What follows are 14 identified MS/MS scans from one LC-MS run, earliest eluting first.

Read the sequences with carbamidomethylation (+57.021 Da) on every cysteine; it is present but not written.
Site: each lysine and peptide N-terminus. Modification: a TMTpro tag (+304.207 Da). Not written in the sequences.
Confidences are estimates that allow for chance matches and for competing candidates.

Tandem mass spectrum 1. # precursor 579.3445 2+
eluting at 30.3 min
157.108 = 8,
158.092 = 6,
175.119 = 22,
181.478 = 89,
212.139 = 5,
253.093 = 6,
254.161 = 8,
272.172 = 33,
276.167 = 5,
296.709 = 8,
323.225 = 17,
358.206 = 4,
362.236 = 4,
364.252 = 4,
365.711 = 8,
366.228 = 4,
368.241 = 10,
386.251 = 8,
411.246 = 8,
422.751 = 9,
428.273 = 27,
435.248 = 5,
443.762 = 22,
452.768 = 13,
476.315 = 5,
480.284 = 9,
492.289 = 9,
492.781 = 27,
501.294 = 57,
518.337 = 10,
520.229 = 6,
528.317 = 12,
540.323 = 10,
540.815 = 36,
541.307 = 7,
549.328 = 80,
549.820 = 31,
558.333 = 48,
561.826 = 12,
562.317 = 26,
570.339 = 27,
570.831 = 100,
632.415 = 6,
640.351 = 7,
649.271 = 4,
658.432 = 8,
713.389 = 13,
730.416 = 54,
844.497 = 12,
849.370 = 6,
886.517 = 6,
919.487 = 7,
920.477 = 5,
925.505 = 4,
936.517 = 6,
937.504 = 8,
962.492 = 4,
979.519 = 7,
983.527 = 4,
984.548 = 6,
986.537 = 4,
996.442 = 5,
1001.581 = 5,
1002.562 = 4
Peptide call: GRPDRPR (prob. 85%)
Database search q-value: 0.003
Labelled peaks: 157.108 y1-H2O | 158.092 y1-NH3 | 175.119 y1 | 254.161 y2-H2O | 272.172 y2 | 362.236 b1 | 365.711 b4^2 | 411.246 y3-NH3 | 428.273 y3 | 435.248 b5-NH3^2 | 443.762 b5^2 | 492.289 b6^2 | 518.337 b2 | 570.339 prec-H2O^2 | 570.831 prec-NH3^2 | 640.351 y5 | 713.389 b4-NH3 | 730.416 b4 | 886.517 b5

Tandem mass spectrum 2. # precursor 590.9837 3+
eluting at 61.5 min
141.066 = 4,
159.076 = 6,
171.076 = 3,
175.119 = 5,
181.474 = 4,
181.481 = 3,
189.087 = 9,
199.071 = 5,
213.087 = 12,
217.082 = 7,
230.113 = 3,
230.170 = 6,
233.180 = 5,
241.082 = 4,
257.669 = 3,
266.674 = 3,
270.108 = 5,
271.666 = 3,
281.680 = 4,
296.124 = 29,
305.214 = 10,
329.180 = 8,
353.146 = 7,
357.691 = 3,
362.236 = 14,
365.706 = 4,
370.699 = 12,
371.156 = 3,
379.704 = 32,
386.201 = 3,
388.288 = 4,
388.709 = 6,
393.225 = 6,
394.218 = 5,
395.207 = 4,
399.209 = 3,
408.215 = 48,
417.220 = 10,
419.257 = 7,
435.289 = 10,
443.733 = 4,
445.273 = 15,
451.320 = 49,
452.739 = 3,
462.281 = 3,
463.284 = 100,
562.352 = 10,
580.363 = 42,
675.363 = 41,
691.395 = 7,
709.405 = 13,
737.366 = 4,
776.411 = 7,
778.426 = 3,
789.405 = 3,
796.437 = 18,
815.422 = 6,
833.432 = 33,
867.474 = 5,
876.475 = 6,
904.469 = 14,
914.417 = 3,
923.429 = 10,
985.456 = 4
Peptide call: GTPDTGAASEEK (prob. 99%)
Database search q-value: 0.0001 | Organism: Mus musculus
Labelled peaks: 141.066 int. TG-H2O | 159.076 int. TG | 189.087 int. DT-CO | 199.071 int. DT-H2O | 213.087 int. PD | 217.082 int. DT | 230.113 int. TGA | 281.680 y2-H2O^2 | 305.214 whole tag | 362.236 b1 | 371.156 int. PDTG | 435.289 a2 | 445.273 b2-H2O | 451.320 y1 | 463.284 b2 | 562.352 y2-H2O | 580.363 y2 | 675.363 b4 | 691.395 y3-H2O | 709.405 y3 | 776.411 b5 | 778.426 y4-H2O | 796.437 y4 | 815.422 b6-H2O | 833.432 b6 | 867.474 y5 | 876.475 a7 | 904.469 b7

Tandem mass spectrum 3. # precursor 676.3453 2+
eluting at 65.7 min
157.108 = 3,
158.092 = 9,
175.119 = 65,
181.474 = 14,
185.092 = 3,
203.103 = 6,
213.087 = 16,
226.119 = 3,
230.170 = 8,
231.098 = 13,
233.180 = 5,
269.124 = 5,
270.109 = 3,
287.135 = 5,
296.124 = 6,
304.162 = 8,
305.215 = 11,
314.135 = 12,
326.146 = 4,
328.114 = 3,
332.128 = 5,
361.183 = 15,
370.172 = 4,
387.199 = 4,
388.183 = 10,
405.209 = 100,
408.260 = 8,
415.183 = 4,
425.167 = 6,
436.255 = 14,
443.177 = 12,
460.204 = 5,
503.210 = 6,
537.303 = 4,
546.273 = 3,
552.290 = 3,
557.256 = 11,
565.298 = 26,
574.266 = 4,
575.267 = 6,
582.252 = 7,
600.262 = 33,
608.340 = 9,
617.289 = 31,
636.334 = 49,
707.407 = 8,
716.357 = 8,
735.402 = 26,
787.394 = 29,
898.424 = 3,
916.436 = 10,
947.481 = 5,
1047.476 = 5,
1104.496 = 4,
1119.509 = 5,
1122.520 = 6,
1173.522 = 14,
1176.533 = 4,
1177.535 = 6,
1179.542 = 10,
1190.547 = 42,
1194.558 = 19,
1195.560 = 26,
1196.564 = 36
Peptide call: MEAVPDTER (prob. 99%)
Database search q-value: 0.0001 | Organism: Mus musculus
Labelled peaks: 157.108 y1-H2O | 158.092 y1-NH3 | 175.119 y1 | 185.092 int. PD-CO | 203.103 int. TE-CO | 213.087 int. PD | 231.098 int. TE | 287.135 y2-NH3 | 296.124 int. PDT-H2O | 304.162 y2 | 305.215 whole tag | 314.135 int. PDT | 387.199 y3-H2O | 388.183 y3-NH3 | 405.209 y3 | 408.260 a1 | 436.255 b1 | 443.177 int. PDTE | 503.210 y4-NH3 | 537.303 a2 | 565.298 b2 | 600.262 y5-NH3 | 608.340 a3 | 617.289 y5 | 636.334 b3 | 707.407 a4 | 716.357 y6 | 735.402 b4 | 787.394 y7 | 898.424 y8-H2O | 916.436 y8 | 947.481 b6

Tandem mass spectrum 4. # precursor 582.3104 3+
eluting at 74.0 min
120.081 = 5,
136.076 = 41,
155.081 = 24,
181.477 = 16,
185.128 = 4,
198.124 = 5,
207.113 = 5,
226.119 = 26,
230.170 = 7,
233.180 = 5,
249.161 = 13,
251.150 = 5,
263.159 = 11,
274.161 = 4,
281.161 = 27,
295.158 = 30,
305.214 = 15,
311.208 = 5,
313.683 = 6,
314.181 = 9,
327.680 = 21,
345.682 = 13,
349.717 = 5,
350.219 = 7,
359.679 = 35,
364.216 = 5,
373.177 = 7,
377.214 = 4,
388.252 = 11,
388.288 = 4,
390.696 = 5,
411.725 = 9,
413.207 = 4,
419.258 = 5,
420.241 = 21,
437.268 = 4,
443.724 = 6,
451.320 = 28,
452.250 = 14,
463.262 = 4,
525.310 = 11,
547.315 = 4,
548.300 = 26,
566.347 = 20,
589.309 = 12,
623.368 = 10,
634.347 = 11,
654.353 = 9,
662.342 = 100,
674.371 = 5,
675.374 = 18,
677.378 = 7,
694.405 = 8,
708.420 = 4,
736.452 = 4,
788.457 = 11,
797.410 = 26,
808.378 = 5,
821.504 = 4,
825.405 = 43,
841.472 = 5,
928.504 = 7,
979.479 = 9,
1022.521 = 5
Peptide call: M[+15.9949]HEVSFQDK (prob. 99%)
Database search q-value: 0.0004
Labelled peaks: 120.081 imm(F) | 295.158 b2^2 | 305.214 whole tag | 359.679 b3^2 | 443.724 b5-H2O^2 | 451.320 y1 | 452.250 b1 | 525.310 b2-CH4SO | 566.347 y2 | 589.309 b2 | 654.353 b3-CH4SO | 677.378 y3-NH3 | 694.405 y3 | 841.472 y4 | 928.504 y5
Probably co-isolated: NQQIHLQEK, 3+, precursor 582.68. Ions: 547.315 b2 | 675.374 b3 | 708.420 y3 | 788.457 b4 | 821.504 y4

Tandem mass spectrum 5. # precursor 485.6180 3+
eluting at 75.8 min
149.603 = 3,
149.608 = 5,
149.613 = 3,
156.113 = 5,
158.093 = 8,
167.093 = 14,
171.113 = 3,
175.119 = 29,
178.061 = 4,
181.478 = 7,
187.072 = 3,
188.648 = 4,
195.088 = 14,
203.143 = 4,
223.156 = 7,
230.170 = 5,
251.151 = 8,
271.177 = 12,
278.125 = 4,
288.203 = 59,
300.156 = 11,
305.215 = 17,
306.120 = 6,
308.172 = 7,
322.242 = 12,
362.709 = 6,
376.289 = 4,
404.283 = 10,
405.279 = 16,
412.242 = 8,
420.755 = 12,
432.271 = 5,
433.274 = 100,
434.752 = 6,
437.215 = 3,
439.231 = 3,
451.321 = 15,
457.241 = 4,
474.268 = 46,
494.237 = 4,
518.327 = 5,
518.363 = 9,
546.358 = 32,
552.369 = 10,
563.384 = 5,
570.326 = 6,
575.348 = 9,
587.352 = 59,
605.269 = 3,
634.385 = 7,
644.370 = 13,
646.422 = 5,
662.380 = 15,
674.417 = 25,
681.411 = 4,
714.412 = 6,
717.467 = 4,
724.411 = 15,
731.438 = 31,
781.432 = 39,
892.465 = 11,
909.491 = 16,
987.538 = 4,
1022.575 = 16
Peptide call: QLQGHLGEIR (prob. 99%)
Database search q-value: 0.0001
Labelled peaks: 158.093 y1-NH3 | 167.093 int. GH-CO | 171.113 int. LG | 175.119 y1 | 187.072 int. GE | 195.088 int. GH | 223.156 int. HL-CO | 251.151 int. HL | 271.177 y2-NH3 | 288.203 y2 | 300.156 int. LGE | 305.215 whole tag | 308.172 int. GHL | 362.709 y6^2 | 405.279 a1 | 433.274 b1 | 434.752 b5^2 | 437.215 int. HLGE | 457.241 y4-NH3 | 474.268 y4 | 518.363 a2 | 546.358 b2 | 570.326 y5-NH3 | 587.352 y5 | 646.422 a3 | 674.417 b3 | 714.412 b4-NH3 | 724.411 y6 | 731.438 b4 | 781.432 y7 | 892.465 y8-NH3 | 909.491 y8 | 1022.575 y9

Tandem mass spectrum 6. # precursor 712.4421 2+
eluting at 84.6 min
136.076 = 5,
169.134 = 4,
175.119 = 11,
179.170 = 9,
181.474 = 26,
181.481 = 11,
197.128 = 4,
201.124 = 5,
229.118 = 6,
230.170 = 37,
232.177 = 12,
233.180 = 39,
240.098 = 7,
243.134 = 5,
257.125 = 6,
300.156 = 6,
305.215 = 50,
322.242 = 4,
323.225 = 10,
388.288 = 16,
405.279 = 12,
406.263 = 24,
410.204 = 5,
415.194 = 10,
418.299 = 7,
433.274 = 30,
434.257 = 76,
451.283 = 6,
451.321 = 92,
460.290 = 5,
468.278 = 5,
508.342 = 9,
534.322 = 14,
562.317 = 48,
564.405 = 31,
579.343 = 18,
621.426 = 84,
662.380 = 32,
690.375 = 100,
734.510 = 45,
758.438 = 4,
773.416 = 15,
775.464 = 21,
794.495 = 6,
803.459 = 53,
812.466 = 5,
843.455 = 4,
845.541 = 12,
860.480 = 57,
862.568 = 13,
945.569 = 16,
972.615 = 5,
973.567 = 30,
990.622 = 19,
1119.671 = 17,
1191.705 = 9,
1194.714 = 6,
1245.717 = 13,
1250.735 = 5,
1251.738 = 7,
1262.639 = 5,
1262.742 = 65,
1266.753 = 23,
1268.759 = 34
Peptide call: EQQLGLK (prob. 99%)
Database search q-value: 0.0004
Labelled peaks: 257.125 int. QQ | 305.215 whole tag | 406.263 a1 | 434.257 b1 | 451.321 y1 | 534.322 a2 | 562.317 b2 | 564.405 y2 | 621.426 y3 | 662.380 a3 | 690.375 b3 | 734.510 y4 | 775.464 a4 | 803.459 b4 | 843.455 b5-NH3 | 845.541 y5-NH3 | 860.480 b5 | 862.568 y5 | 945.569 a6 | 973.567 b6 | 990.622 y6

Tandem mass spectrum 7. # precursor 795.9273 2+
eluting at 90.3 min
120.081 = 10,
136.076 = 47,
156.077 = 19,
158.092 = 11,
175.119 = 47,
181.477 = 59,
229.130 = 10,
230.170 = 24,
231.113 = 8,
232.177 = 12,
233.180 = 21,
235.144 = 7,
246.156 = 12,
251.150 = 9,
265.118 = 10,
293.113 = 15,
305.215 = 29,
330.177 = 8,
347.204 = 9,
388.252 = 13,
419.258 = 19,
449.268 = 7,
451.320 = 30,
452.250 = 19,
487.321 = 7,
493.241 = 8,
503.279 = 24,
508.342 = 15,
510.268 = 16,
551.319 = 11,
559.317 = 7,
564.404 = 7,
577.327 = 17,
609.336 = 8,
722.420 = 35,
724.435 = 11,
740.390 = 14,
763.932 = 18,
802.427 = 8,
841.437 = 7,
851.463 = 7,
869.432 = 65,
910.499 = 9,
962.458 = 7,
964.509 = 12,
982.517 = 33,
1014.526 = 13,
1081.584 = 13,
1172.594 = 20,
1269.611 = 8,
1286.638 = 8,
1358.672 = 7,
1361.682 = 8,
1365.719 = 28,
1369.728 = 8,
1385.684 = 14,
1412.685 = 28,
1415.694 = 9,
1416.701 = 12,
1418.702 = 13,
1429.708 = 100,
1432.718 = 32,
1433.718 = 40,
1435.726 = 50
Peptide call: NGTYELVYTAR (prob. 99%)
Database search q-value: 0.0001
Labelled peaks: 136.076 imm(Y) | 158.092 y1-NH3 | 175.119 y1 | 229.130 y2-NH3 | 246.156 y2 | 305.215 whole tag | 330.177 y3-NH3 | 347.204 y3 | 419.258 b1 | 493.241 y4-NH3 | 510.268 y4 | 559.317 b3-H2O | 577.327 b3 | 609.336 y5 | 722.420 y6 | 740.390 b4 | 841.437 a5 | 851.463 y7 | 869.432 b5 | 964.509 b6-H2O | 982.517 b6 | 1014.526 y8 | 1081.584 b7 | 1172.594 y10

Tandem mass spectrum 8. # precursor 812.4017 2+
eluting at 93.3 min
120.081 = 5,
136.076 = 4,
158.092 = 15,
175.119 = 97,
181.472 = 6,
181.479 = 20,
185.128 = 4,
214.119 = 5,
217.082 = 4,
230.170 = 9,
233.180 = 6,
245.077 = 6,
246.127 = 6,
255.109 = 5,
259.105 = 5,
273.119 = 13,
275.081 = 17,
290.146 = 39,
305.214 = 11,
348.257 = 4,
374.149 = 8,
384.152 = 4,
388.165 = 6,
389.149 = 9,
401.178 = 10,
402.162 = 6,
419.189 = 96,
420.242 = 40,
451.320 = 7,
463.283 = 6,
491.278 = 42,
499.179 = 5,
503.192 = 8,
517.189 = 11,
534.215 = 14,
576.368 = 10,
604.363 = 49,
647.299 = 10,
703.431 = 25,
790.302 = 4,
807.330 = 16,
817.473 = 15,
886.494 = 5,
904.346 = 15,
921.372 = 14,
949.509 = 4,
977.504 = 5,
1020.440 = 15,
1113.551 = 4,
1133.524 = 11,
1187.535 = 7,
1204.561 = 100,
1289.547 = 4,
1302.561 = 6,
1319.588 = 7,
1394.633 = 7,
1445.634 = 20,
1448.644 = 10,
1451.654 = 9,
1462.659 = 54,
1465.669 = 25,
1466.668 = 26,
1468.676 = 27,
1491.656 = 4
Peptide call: DAIVNCLDEDR (prob. 99%)
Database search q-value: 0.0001 | Organism: Mus musculus
Labelled peaks: 158.092 y1-NH3 | 175.119 y1 | 185.128 int. AI | 214.119 int. VN | 217.082 int. DE-CO | 245.077 int. DE | 273.119 y2-NH3 | 275.081 int. NC | 290.146 y2 | 305.214 whole tag | 374.149 int. VNC | 388.165 int. NCL | 389.149 int. CLD | 401.178 y3-H2O | 402.162 y3-NH3 | 419.189 y3 | 420.242 b1 | 463.283 a2 | 491.278 b2 | 503.192 int. NCLD | 517.189 y4-NH3 | 534.215 y4 | 576.368 a3 | 604.363 b3 | 647.299 y5 | 703.431 b4 | 790.302 y6-NH3 | 807.330 y6 | 817.473 b5 | 904.346 y7-NH3 | 921.372 y7 | 949.509 a6 | 977.504 b6 | 1020.440 y8 | 1133.524 y9 | 1187.535 y10-NH3 | 1204.561 y10

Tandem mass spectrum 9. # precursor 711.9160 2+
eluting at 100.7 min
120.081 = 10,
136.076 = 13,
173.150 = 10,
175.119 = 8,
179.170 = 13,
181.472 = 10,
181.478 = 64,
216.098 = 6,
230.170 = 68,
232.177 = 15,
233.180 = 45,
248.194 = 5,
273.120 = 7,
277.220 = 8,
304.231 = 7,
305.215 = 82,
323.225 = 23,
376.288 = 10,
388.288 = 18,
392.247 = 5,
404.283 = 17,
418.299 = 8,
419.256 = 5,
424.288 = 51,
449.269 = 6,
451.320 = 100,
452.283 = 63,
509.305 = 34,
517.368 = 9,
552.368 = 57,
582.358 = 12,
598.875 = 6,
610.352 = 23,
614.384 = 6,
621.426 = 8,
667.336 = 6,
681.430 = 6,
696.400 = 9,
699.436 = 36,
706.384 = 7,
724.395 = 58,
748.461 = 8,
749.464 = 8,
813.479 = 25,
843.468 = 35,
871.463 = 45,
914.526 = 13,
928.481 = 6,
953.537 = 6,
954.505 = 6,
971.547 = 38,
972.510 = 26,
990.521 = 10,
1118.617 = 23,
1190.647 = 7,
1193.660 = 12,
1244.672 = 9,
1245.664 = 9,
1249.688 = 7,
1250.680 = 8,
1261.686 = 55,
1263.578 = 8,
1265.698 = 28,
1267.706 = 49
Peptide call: FGTNFTK (prob. 99%)
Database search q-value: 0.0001
Labelled peaks: 120.081 imm(F) | 216.098 int. TN | 273.120 int. GTN | 305.215 whole tag | 424.288 a1 | 451.320 y1 | 452.283 b1 | 509.305 b2 | 552.368 y2 | 582.358 a3 | 610.352 b3 | 681.430 y3-H2O | 696.400 a4 | 699.436 y3 | 706.384 b4-H2O | 724.395 b4 | 813.479 y4 | 843.468 a5 | 871.463 b5 | 914.526 y5 | 953.537 y6-H2O | 954.505 b6-H2O | 971.547 y6 | 972.510 b6

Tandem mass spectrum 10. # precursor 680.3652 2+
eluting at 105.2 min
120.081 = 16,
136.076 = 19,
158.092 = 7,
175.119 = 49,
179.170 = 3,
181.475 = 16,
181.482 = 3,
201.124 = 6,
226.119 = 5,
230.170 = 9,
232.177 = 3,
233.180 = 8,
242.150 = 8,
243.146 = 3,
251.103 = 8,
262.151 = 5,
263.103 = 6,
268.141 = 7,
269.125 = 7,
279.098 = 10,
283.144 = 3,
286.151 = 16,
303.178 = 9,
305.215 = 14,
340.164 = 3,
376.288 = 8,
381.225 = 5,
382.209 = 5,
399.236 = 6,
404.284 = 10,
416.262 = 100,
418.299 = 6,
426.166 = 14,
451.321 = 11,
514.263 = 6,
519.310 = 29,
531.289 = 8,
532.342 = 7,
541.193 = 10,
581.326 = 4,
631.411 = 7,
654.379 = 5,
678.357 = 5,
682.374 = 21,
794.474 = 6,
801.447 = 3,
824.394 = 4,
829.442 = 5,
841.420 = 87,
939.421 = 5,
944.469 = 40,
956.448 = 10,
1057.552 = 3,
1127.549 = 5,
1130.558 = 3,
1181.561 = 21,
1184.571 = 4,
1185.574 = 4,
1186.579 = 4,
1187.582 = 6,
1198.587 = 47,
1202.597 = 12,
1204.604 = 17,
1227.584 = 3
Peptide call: VDYFDLQR (prob. 99%)
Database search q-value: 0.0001
Labelled peaks: 120.081 imm(F) | 136.076 imm(Y) | 158.092 y1-NH3 | 175.119 y1 | 242.150 int. LQ | 251.103 int. DY-CO | 263.103 int. FD | 279.098 int. DY | 286.151 y2-NH3 | 303.178 y2 | 305.215 whole tag | 376.288 a1 | 399.236 y3-NH3 | 404.284 b1 | 416.262 y3 | 426.166 int. DYF | 514.263 y4-NH3 | 519.310 b2 | 531.289 y4 | 541.193 int. DYFD | 654.379 a3 | 678.357 y5 | 682.374 b3 | 801.447 a4 | 824.394 y6-NH3 | 829.442 b4 | 841.420 y6 | 939.421 y7-NH3 | 944.469 b5 | 956.448 y7 | 1057.552 b6

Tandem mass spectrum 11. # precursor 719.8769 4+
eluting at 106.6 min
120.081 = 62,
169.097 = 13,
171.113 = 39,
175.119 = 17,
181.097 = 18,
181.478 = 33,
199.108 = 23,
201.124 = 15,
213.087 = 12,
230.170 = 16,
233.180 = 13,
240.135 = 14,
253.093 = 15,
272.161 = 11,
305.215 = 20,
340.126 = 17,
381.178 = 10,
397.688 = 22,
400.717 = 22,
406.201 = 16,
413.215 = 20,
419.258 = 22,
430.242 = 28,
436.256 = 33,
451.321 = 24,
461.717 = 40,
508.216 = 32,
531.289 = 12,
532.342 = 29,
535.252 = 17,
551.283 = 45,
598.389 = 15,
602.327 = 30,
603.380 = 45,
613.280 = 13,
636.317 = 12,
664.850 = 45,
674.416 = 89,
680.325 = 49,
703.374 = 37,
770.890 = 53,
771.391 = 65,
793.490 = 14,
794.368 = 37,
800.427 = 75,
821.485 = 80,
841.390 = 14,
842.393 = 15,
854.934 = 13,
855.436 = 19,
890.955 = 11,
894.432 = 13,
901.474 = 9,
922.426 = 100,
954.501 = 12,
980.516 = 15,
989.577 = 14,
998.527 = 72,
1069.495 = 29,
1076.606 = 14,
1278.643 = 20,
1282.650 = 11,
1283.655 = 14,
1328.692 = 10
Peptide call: NLAAFPASHDPDPAAVPTPTATPSAR (prob. 99%)
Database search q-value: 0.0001 | Organism: Mus musculus
Labelled peaks: 120.081 imm(F) | 169.097 int. PA | 171.113 int. AV | 175.119 y1 | 181.097 int. PT-H2O | 199.108 int. PT | 213.087 int. DP | 240.135 int. PAA | 253.093 int. HD | 305.215 whole tag | 340.126 int. SHD | 381.178 int. PDPA | 400.717 y8^2 | 413.215 y4-NH3 | 419.258 b1 | 430.242 y4 | 436.256 int. PAAVP | 508.216 int. PASHD | 531.289 y5 | 532.342 b2 | 551.283 int. PDPAAV | 602.327 y6 | 603.380 b3 | 664.850 b10^2 | 674.416 b4 | 703.374 y7 | 770.890 b12^2 | 771.391 b12^2 13C | 793.490 a5 | 800.427 y8 | 821.485 b5 | 854.934 b14^2 | 855.436 b14^2 13C | 901.474 y9 | 980.516 y10-H2O | 989.577 b7 | 998.527 y10 | 1076.606 b8 | 1328.692 b10

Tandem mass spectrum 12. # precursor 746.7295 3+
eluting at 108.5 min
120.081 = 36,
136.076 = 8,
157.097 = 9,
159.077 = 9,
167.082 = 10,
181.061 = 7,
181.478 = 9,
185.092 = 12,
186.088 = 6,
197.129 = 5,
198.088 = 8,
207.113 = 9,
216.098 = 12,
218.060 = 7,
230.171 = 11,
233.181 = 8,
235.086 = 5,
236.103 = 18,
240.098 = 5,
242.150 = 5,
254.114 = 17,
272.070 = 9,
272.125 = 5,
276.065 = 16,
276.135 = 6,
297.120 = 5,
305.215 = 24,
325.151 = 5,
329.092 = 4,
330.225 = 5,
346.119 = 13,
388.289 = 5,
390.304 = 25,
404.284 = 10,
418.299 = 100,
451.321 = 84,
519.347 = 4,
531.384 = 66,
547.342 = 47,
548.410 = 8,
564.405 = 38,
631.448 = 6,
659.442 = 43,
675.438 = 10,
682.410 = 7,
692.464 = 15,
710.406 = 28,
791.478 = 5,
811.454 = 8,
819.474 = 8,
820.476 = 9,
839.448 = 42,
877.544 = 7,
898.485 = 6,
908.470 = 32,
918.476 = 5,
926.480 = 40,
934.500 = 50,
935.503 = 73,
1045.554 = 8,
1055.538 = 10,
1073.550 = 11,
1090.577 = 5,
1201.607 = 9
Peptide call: LEYESFQCGQQIK (prob. 99%)
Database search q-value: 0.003 | Organism: Mus musculus
Labelled peaks: 120.081 imm(F) | 136.076 imm(Y) | 186.088 int. GQ | 218.060 int. CG | 242.150 int. QI | 276.135 int. FQ | 305.215 whole tag | 346.119 int. QCG | 390.304 a1 | 418.299 b1 | 451.321 y1 | 519.347 a2 | 547.342 b2 | 564.405 y2 | 675.438 y3-NH3 | 682.410 a3 | 692.464 y3 | 710.406 b3 | 811.454 a4 | 839.448 b4 | 877.544 y5 | 898.485 a5 | 908.470 b5-H2O | 926.480 b5 | 1045.554 a6 | 1055.538 b6-H2O | 1073.550 b6 | 1201.607 b7

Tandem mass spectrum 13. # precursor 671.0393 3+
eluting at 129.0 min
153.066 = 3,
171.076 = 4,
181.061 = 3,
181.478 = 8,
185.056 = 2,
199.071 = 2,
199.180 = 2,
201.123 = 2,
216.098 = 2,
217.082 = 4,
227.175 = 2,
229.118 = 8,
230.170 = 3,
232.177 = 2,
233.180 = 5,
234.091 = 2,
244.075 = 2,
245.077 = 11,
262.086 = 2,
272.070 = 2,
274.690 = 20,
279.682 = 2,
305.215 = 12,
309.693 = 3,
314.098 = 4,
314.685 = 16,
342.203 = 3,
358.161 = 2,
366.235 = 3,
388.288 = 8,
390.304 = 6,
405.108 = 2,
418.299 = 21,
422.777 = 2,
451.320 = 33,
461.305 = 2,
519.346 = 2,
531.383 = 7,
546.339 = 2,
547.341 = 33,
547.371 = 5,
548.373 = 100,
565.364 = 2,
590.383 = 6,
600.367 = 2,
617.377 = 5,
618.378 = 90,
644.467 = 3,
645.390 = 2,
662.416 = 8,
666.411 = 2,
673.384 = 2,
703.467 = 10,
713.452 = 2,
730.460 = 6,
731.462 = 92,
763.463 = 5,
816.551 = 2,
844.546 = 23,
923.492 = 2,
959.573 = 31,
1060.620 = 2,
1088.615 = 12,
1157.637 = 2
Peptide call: LEALLDECTNPK (prob. 99%)
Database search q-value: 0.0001 | Organism: Mus musculus
Labelled peaks: 199.180 int. LL-CO | 201.123 int. LD-CO | 216.098 int. TN | 217.082 int. DE-CO | 227.175 int. LL | 229.118 int. LD | 234.091 int. CT-CO | 244.075 int. CT-H2O | 245.077 int. DE | 262.086 int. CT | 274.690 y2^2 | 305.215 whole tag | 342.203 int. LLD | 358.161 int. LDE | 390.304 a1 | 405.108 int. DEC | 418.299 b1 | 451.320 y1 | 519.346 a2 | 547.341 b2 | 548.373 y2 | 590.383 a3 | 600.367 b3-H2O | 618.378 b3 | 645.390 y3-NH3 | 662.416 y3 | 703.467 a4 | 713.452 b4-H2O | 731.462 b4 | 763.463 y4 | 816.551 a5 | 844.546 b5 | 923.492 y5 | 959.573 b6 | 1060.620 a7 | 1088.615 b7

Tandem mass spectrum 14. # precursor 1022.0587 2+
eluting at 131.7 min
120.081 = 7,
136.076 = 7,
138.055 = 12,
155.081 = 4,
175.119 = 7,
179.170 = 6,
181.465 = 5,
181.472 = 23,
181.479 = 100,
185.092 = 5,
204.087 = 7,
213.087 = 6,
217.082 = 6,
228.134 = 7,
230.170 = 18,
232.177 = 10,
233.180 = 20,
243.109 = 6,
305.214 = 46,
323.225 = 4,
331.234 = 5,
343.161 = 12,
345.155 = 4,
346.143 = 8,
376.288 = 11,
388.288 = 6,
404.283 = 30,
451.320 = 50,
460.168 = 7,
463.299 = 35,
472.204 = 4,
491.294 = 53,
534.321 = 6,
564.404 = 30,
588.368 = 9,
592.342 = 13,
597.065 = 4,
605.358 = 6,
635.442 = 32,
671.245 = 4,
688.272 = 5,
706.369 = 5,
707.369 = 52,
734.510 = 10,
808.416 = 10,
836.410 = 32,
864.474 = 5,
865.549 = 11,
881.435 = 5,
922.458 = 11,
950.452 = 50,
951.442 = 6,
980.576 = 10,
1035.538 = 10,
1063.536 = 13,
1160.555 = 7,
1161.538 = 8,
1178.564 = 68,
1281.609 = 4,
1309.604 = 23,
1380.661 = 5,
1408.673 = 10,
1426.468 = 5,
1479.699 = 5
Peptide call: WTDENIDMVALK (prob. 99%)
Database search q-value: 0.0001 | Organism: Mus musculus
Labelled peaks: 217.082 int. TD | 228.134 int. NI | 305.214 whole tag | 343.161 int. NID | 346.143 int. DMV | 451.320 y1 | 460.168 int. TDEN | 463.299 a1 | 472.204 int. DENI | 491.294 b1 | 564.404 y2 | 592.342 b2 | 635.442 y3 | 707.369 b3 | 734.510 y4 | 808.416 a4 | 836.410 b4 | 865.549 y5 | 922.458 a5 | 950.452 b5 | 980.576 y6 | 1035.538 a6 | 1063.536 b6 | 1160.555 b7-H2O | 1161.538 b7-NH3 | 1178.564 b7 | 1281.609 a8 | 1309.604 b8 | 1408.673 b9 | 1479.699 b10

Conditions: Organisms in this study: Homo sapiens and Mus musculus. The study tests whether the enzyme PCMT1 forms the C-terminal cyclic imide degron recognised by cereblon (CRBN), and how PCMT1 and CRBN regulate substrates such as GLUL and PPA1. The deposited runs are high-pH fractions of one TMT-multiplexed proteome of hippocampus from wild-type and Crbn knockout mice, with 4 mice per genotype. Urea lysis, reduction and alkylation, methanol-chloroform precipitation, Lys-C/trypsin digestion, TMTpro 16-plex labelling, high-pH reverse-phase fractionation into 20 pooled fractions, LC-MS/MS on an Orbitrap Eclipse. Sample conditions: run type: fraction series; material: hippocampus; tmt channels: wild type and Crbn knockout mice (4 each); fraction: 7. Enzyme used for proteolysis: trypsin. The measurements used Orbitrap Eclipse as the mass spectrometer and HCD for fragmentation.